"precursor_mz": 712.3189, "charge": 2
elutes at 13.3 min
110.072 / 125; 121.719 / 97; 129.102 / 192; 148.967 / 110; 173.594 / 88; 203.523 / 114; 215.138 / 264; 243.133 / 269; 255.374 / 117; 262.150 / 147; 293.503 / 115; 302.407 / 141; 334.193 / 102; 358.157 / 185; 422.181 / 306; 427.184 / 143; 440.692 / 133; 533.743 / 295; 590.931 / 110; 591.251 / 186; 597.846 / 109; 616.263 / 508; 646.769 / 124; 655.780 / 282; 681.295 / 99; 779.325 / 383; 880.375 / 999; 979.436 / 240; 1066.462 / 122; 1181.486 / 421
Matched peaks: 110.072 imm(H) | 215.138 a2 | 243.133 b2 | 262.150 y2 | 358.157 b3 | 422.181 y3 | 427.184 b4-H2O | 440.692 y6²⁺ | 533.743 y8²⁺ | 591.251 y9²⁺ | 616.263 y4 | 646.769 y10-H2O²⁺ | 655.780 y10²⁺ | 779.325 y5 | 880.375 y6 | 979.436 y7 | 1066.462 y8 | 1181.486 y9
Candidate: LEDSVTYH[Carbamidomethyl]C[Carbamidomethyl]SR
ID confidence: leaning, 75%
Alternatives: another sequence or form - doubtful, 25%
Observed mass: 1422.623 Da

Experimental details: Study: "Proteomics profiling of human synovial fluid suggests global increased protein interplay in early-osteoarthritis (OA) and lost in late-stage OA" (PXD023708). The sample derives from Homo sapiens. Hyaluronidase treatment, MARS Hu7 depletion, reduction/alkylation, ethanol precipitation, trypsin digestion, 30 kDa filter and C18 cleanup, iRT spike-in; EASY-nLC 1000 nano C18 125 min gradient on Q Exactive HF-X, DIA and DDA. Sample details: material: synovial fluid; clinical group: knee osteoarthritis. The sample was digested using trypsin. Instrument = Q Exactive HF-X; fragmentation = HCD.